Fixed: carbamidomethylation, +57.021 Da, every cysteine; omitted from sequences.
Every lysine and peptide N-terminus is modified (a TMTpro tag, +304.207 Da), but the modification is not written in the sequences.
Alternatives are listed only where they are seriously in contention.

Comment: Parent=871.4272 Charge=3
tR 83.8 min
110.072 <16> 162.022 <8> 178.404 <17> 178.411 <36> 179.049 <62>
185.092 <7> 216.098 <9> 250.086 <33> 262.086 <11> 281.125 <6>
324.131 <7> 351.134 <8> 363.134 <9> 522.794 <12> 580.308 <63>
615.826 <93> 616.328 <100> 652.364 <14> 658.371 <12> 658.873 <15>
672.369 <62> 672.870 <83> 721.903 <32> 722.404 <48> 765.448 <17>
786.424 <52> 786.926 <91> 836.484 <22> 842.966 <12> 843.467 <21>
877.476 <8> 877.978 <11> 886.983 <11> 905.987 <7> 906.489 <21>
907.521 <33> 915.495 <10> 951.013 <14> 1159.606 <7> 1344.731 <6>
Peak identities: 110.07 -> imm H | 179.05 -> y1 | 216.10 -> internal NT | 250.09 -> y2 | 262.09 -> internal M[Oxidation]N | 324.13 -> internal AHD | 351.13 -> y3 | 363.13 -> internal M[Oxidation]NT | 522.79 -> b7(2+) | 580.31 -> b8(2+) | 615.83 -> b9(2+) | 616.33 -> b9(2+) M+1 | 652.36 -> b3 | 672.37 -> b10(2+) | 672.87 -> b10(2+) M+1 | 721.90 -> b11(2+) | 722.40 -> b11(2+) M+1 | 765.45 -> b4 | 786.42 -> b12(2+) | 786.93 -> b12(2+) M+1 | 836.48 -> b5 | 842.97 -> b13(2+) | 843.47 -> b13(2+) M+1 | 877.48 -> b14-18(2+) | 877.98 -> b14-18(2+) M+1 | 905.99 -> b15-18(2+) | 907.52 -> b6 | 1159.61 -> b8
Putative peptide: FEALAAHDALVELSGAM[Oxidation]NTTAC, probability 0.99
PTMs: oxidation on M17 | Error: +0.6 ppm | Share of listed intensity explained: 85% | Bond coverage: 14 of 21 | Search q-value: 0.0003 | Source protein: Fumarate hydratase, mitochondrial (FH, P07954) | Protein positions: 312-333 | Taxon: Homo sapiens | Peptide ends: one end was not made by the enzyme

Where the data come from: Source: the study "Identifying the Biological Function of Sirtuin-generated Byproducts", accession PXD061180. The biological material was derived from Homo sapiens. Conditions of this sample: strain: HCT116; material: cell lysate; extract: soluble fraction after 48-58 °C heat gradient; multiplexed treatments: water control, O-acetyl-ADP-ribose, ADP-ribose, nicotinamide, NAD, AMP (1 mM each). The proteins had been digested by trypsin. Acquisition: HCD on Orbitrap Fusion Lumos.